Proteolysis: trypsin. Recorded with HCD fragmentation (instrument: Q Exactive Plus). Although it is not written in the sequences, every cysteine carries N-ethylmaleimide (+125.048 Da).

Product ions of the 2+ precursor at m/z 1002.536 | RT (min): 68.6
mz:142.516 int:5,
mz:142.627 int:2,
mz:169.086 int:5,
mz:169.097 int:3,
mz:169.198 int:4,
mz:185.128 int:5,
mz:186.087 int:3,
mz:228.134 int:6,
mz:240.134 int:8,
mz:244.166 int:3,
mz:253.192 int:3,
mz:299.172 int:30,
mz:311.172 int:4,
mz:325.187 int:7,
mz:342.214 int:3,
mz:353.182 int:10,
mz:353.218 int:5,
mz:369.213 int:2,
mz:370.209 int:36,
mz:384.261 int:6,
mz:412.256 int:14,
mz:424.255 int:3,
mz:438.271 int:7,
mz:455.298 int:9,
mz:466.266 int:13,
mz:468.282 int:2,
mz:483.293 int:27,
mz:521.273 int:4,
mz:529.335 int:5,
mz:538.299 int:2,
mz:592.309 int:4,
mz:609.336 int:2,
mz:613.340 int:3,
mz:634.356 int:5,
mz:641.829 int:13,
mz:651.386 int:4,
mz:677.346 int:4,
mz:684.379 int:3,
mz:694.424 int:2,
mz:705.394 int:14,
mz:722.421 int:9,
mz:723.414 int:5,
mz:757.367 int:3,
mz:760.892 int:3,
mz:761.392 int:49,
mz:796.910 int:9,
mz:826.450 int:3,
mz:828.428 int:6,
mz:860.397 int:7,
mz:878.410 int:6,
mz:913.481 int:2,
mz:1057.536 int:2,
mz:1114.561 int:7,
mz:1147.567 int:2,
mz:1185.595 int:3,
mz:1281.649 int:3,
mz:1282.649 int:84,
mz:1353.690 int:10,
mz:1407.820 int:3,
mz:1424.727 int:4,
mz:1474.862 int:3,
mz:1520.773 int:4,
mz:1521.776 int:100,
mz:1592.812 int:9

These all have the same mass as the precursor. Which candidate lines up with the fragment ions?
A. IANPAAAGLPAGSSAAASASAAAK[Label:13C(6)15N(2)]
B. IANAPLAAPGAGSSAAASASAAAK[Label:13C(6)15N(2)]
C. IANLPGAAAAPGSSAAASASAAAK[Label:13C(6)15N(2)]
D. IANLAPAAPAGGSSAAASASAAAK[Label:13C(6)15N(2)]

Answer D: IANLAPAAPAGGSSAAASASAAAK[Label:13C(6)15N(2)].

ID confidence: 99%
Identified fragments: 613.340 -> y7 | 684.379 -> y8 +A | 826.450 -> y10 +AA | 913.481 -> y11 +S | 1057.536 -> y13 +GS | 1114.561 -> y14 +G | 1185.595 -> y15 +A | 1282.649 -> y16 +P | 641.829 -> y16²⁺ | 1353.690 -> y17 +A | 677.346 -> y17²⁺ | 1424.727 -> y18 +A | 1521.776 -> y19 +P | 761.392 -> y19²⁺ | 1592.812 -> y20 +A | 796.910 -> y20²⁺ | 185.128 -> b2 +IA | 299.172 -> b3 +N | 412.256 -> b4 +L | 483.293 -> b5 +A | 651.386 -> b7 +PA | 722.421 -> b8 +A | 466.266 -> b5-NH3 | 634.356 -> b7-NH3 | 705.394 -> b8-NH3 | 384.261 -> a4 | 455.298 -> a5 | 694.424 -> a8 | 169.097 -> int AP | 186.087 -> int AN | 228.134 -> int NL | 240.134 -> int APA | 311.172 -> int APAA | 353.218 -> int LAPA | 370.209 -> int ANLA